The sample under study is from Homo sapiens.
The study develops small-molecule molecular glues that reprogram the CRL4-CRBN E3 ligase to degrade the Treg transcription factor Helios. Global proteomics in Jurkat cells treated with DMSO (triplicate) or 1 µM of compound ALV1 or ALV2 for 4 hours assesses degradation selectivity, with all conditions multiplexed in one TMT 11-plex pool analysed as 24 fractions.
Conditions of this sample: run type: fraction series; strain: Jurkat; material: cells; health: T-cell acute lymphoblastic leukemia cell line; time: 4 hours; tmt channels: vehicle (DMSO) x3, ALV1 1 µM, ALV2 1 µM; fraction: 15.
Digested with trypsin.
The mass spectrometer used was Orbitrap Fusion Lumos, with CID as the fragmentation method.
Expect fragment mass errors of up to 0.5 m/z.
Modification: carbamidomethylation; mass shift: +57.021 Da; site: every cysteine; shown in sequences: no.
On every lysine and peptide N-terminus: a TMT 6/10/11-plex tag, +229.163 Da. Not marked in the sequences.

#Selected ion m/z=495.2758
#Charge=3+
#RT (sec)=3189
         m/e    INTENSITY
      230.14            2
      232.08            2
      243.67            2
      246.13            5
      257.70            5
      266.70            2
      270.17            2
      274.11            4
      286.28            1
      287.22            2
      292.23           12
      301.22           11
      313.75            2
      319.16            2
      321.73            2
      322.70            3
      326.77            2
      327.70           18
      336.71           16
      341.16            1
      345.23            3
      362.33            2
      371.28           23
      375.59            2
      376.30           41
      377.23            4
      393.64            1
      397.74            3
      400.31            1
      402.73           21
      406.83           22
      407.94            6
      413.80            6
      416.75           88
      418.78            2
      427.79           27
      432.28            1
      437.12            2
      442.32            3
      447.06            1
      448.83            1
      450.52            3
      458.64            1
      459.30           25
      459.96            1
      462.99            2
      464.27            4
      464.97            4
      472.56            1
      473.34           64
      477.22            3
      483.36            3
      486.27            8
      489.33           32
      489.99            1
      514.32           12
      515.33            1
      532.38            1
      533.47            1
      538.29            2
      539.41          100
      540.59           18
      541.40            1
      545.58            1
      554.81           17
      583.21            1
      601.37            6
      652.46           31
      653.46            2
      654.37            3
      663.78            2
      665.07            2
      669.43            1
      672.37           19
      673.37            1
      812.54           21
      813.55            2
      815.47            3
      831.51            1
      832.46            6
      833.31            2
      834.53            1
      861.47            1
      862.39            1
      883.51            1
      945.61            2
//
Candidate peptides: {"FHSACLYK": "high, 99%"}
Modifications: only the fixed ones
Elemental formula: C63[13C]8H108N14[15N]2O16S
Calculated mass: 1482.8059 Da
Intensity explained: 70%
Bonds covered: 6 of 7
Source protein: E3 ubiquitin-protein ligase listerin (LTN1, O94822)
Protein positions: 1741-1748
Organism: Homo sapiens
Residues the ladder does not order: F1-H2
Peak labels: {"257.70": "b(2)^2", "292.23": "b(3)-H2O^2", "301.22": "b(3)^2", "327.70": "b(4)-H2O^2", "336.71": "b(4)^2", "376.30": "y(1)", "406.83": "y(4)^2", "416.75": "b(5)^2", "442.32": "y(5)^2", "464.27": "b(6)-H2O^2", "473.34": "b(6)^2", "489.33": "parent-H2O^3", "514.32": "b(2)", "515.33": "b(2) iso1", "539.41": "y(2)", "540.59": "y(2) iso1", "601.37": "b(3)", "652.46": "y(3)", "653.46": "y(3) iso1", "654.37": "b(4)-H2O", "672.37": "b(4)", "673.37": "b(4) iso1", "812.54": "y(4)", "813.55": "y(4) iso1", "832.46": "b(5)", "833.31": "b(5) iso1"}